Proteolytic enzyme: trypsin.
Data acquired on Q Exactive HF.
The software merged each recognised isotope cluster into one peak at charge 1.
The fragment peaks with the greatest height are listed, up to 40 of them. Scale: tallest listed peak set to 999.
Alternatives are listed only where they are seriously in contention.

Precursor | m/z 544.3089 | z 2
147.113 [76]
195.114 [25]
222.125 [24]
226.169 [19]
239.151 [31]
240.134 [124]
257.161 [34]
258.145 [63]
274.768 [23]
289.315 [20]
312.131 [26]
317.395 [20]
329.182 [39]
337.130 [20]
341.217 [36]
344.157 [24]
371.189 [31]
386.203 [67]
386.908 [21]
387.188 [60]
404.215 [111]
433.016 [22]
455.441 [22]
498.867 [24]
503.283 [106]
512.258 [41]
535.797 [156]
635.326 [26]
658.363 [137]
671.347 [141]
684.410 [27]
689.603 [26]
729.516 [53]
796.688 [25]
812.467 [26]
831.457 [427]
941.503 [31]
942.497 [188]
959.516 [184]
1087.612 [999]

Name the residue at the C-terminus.
K, lysine.

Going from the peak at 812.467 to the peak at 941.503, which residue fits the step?
The distance between the peaks is 129.036, which fits the residue mass of glutamate (E), 129.043.

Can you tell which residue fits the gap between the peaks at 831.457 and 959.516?
Observed 128.059, residue mass 128.059, matched to glutamine (Q).

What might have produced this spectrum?
KQSQLVQEK (confidence 0.99)

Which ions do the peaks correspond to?
1087.612 [prec] | 831.457 [y7] | 942.497 [y8-17] | 959.516 [y8] | 535.797 [prec-17(2+)] | 240.134 [b2-17] | 404.215 [y3] | 503.283 [y4] | 147.113 [y1] | 386.203 [y3-18] | 258.145 [y2-18] | 387.188 [y3-17] | 329.182 [internal-SQL] | 341.217 [internal-QLV] | 257.161 [b2] | 239.151 [b2-18] | 941.503 [b8] | 684.410 [b6] | 812.467 [b7] | 344.157 [internal-QSQ]

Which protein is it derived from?
Alpha-taxilin (Txlna, Q6PAM1), residues 216 to 224.

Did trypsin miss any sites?
1; cleavage was missed after K1.